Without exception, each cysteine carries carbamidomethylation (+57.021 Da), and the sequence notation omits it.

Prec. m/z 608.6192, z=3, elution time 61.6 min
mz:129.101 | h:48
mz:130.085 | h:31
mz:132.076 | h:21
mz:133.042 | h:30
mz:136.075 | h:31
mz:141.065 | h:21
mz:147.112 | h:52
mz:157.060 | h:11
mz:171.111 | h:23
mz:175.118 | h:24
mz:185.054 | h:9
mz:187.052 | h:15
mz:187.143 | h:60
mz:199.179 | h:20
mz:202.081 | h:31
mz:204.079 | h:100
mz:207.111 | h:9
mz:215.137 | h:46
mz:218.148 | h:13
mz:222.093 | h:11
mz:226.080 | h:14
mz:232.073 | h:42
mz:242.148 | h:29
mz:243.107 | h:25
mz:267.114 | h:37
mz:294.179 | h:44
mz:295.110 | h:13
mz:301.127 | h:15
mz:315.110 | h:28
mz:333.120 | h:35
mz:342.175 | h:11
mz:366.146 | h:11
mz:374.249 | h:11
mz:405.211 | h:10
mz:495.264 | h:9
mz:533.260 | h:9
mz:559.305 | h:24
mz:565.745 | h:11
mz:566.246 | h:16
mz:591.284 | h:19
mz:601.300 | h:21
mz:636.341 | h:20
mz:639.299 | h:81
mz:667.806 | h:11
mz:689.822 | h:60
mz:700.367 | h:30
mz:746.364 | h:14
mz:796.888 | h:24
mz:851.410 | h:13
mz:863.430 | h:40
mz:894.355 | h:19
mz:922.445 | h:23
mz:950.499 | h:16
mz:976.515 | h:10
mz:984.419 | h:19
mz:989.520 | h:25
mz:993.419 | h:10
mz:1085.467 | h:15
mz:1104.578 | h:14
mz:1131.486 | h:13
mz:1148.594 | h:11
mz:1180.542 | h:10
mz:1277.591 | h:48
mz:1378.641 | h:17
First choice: CATITPDEERVEEFK
Assignment confidence: high, 99%
Formula: C77H122N20O29S; Calculated monoisotopic mass: 1822.8407 Da; Matched intensity: 50%; Backbone bonds with an ion: 8 of 14; Neutral mass: 1822.836 Da; Order taken from the database: C1-A2, E8-E13
Fragment matches:
y1-H2O: 129.101
y1-NH3: 130.085
a1: 133.042
y1: 147.112
TI-CO internal: 187.143
a2: 204.079
TI internal: 215.137
b2: 232.073
y2: 294.179
b3-H2O: 315.110
b3: 333.120
y3-H2O: 405.211
y8(2+): 533.260
y10(2+): 639.299
y11(2+): 689.822
y12(2+): 746.364
y13(2+): 796.888
y9: 1180.542
y10: 1277.591
y11: 1378.641

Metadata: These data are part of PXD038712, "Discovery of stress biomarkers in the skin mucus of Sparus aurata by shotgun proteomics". Sampled organism(s): Sparus aurata. Sample conditions: material: skin mucus; treatment: hypoxia. Proteins were subjected to digestion with trypsin. The instrument in this experiment was Q Exactive.